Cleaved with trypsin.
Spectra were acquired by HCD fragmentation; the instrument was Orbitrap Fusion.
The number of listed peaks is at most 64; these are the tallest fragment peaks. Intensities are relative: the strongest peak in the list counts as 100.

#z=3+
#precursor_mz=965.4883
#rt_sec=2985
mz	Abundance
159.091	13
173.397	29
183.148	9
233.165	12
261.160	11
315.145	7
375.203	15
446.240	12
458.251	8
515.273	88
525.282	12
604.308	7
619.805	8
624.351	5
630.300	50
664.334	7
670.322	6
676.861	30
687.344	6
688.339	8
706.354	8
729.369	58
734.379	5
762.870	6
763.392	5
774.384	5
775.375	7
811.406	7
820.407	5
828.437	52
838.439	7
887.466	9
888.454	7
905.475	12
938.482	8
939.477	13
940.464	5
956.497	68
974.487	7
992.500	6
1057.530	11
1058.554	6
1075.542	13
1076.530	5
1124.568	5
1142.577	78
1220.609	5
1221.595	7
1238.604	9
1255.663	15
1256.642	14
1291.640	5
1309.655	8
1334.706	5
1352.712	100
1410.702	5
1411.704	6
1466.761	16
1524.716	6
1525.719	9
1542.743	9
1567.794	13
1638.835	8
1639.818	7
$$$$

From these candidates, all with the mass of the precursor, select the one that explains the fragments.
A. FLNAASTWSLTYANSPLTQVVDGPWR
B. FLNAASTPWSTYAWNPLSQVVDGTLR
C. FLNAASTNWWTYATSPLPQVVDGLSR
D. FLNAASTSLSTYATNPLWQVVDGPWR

D - FLNAASTSLSTYATNPLWQVVDGPWR. Matched b and y fragment ions: 11 for A, 5 for B, 4 for C and 20 for D.

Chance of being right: 99%
Peak assignments:
mz,ion
159.091,Imm-W
233.165,a2+
261.160,b2+
315.145,internal WQ
375.203,b3+
446.240,b4+
458.251,y3+
515.273,y4+
525.282,internal PLWQ
604.308,b6+
624.351,internal PLWQV
630.300,y5+
676.861,y11++
687.344,b7-H2O+
688.339,b7-NH3+
729.369,y6+
774.384,b8-H2O+
811.406,y7-NH3+
828.437,y7+
887.466,b9-H2O+
888.454,b9-NH3+
905.475,b9+
938.482,y8-H2O+
939.477,y8-NH3+
956.497,y8+
974.487,b10-H2O+
992.500,b10+
1075.542,b11-H2O+
1076.530,b11-NH3+
1124.568,y9-H2O+
1142.577,y9+
1238.604,b12-H2O+
1255.663,y10+
1309.655,b13-H2O+
1334.706,y11-H2O+
1352.712,y11+
1410.702,b14-H2O+
1411.704,b14-H2O+ iso1
1466.761,y12+
1525.719,b15-NH3+
1542.743,b15+
1567.794,y13+
1638.835,y14+